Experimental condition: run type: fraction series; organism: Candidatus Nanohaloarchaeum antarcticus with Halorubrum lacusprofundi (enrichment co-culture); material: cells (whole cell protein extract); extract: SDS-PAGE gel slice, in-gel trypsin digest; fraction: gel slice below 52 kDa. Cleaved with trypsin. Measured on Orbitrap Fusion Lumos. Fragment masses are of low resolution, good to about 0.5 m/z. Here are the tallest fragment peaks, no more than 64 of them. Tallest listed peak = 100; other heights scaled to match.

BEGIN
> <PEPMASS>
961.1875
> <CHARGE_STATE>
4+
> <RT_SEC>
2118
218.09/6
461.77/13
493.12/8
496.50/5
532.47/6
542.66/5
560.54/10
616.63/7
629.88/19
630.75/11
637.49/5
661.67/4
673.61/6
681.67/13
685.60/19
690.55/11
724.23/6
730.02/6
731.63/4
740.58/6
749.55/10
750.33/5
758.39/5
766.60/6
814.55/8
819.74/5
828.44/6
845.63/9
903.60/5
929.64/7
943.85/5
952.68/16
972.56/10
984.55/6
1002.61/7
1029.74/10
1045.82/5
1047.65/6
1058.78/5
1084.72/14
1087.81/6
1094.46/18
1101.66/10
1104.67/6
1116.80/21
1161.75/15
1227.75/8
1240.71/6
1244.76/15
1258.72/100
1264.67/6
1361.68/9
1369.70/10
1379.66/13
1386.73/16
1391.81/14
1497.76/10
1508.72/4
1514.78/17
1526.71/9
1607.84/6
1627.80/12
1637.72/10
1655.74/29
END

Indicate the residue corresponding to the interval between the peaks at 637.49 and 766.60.
That is a gap of 129.11, so it matches glutamate (E) (residue mass 129.04).

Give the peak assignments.
  637.49 y5
  766.60 y6 +E
  903.60 y7 +H
  1047.65 y9 +GS
  1104.67 y10 +G
  1161.75 y11 +G
  1258.72 y12 +P
  629.88 y12++
  1386.73 y13 +Q
  1514.78 y14 +Q
  814.55 y15++ +I
  1045.82 y19++
  1094.46 y20++ +P
  1002.61 b8
  1101.66 b9 +V
  1264.67 b10 +Y
  1379.66 b11 +D
  690.55 b11++
  1526.71 b12 +F
  1655.74 b13 +E
  828.44 b13++
  1058.78 b17++
  1240.71 y12-H2O
  1497.76 y14-NH3
  984.55 b8-H2O
  1361.68 b11-H2O
  1508.72 b12-H2O
  1637.72 b13-H2O
  1369.70 b23++ or y13-NH3
  1627.80 y15 or a13

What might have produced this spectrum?
EYKEEHADVYDFEPFTDVIQQPGGGSHEFTVDR (confidence 99%)